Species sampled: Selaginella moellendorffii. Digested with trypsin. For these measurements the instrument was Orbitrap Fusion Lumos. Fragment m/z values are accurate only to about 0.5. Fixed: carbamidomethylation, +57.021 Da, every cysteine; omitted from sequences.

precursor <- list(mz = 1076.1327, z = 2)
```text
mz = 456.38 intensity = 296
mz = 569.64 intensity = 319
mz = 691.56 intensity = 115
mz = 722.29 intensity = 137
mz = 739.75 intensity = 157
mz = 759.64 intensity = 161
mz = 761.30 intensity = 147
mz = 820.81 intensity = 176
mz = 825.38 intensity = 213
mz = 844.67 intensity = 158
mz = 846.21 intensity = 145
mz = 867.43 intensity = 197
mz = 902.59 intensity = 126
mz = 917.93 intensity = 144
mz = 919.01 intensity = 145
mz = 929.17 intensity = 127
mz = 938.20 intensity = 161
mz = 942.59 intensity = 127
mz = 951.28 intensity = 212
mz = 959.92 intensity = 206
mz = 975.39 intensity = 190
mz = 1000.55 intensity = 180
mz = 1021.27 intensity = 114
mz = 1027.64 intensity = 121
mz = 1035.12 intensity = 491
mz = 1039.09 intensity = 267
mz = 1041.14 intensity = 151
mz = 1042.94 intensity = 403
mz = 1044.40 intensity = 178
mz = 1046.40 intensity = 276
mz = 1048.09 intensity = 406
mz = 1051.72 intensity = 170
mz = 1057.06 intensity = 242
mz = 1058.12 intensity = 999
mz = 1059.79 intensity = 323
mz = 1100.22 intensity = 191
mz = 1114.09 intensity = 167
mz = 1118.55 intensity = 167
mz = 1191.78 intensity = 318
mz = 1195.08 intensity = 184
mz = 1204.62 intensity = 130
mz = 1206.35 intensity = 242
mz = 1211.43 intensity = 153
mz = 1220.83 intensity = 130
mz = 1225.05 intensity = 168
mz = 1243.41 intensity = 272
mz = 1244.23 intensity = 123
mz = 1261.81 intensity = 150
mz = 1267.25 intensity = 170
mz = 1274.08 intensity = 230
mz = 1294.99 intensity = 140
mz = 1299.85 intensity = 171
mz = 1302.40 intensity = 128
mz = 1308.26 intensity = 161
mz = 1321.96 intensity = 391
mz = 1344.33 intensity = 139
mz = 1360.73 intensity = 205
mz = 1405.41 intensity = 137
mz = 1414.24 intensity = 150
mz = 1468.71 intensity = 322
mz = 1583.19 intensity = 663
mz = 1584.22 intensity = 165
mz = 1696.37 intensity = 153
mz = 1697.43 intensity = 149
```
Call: AVIFVDNAGADIILGIIPLAR (90%)
PTMs: none | Error: +2.1 ppm | Bonds covered: 6 of 20 | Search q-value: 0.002 | Neutral mass: 2150.251 Da
Fragment matches:
  456.38 y4
  569.64 y5
  739.75 y7
  759.64 b7
  1299.85 b13
  1321.96 y13
  1583.19 b16
  1584.22 b16 isotope